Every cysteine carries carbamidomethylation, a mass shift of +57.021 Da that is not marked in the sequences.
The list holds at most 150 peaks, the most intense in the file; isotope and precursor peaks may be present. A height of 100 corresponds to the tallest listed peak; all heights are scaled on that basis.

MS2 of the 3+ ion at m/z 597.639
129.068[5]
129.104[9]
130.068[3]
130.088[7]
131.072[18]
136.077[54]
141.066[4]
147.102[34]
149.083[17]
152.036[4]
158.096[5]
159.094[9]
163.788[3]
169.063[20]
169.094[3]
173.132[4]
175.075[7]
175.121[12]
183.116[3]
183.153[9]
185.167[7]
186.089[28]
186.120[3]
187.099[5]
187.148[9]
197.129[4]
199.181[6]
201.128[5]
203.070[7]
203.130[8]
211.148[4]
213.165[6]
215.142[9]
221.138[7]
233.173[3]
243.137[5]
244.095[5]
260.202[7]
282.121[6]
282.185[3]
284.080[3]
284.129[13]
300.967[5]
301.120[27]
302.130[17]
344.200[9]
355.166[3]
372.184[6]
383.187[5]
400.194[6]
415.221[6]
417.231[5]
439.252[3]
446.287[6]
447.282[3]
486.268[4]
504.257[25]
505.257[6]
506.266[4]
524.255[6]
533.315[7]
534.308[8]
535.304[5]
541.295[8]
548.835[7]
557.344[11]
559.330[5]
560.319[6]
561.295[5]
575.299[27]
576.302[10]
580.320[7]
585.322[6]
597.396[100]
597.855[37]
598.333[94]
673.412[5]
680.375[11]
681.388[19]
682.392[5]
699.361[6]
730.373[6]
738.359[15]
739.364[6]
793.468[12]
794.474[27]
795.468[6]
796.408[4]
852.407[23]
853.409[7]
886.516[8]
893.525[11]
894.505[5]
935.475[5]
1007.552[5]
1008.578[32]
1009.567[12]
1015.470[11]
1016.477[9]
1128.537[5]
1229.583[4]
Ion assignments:
175.12: y1 +R
417.23: y3 +NQ
504.26: y4 +S
575.30: y5 +A
738.36: y6 +Y
852.41: y7 +N
1015.47: y8 +Y
1128.54: y9 +L
1229.58: y10 +T
203.07: b2 +DS
302.13: b3 +V
415.22: b4 +I
158.10: y1-NH3
400.19: y3-NH3
284.13: b3-H2O
175.08: a2
136.08: immonium Y
505.26: y4 13C
576.30: y5 13C
739.36: y6 13C
853.41: y7 13C
1016.48: y8 13C
Ranking:
1. DSVIFTLYNYASNQR (prob. 0.99)
Modified residues: none
Theoretical neutral mass: 1789.8635 Da
Share of listed intensity explained: 25%
Observed mass: 1789.895 Da

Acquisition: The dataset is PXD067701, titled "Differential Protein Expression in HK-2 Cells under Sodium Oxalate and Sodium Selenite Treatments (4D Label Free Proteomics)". Organism of origin: Homo sapiens. Sample conditions: strain: HK-2; material: cells. Cleavage enzyme: trypsin. The instrument in this experiment was Q Exactive; ions were fragmented by HCD.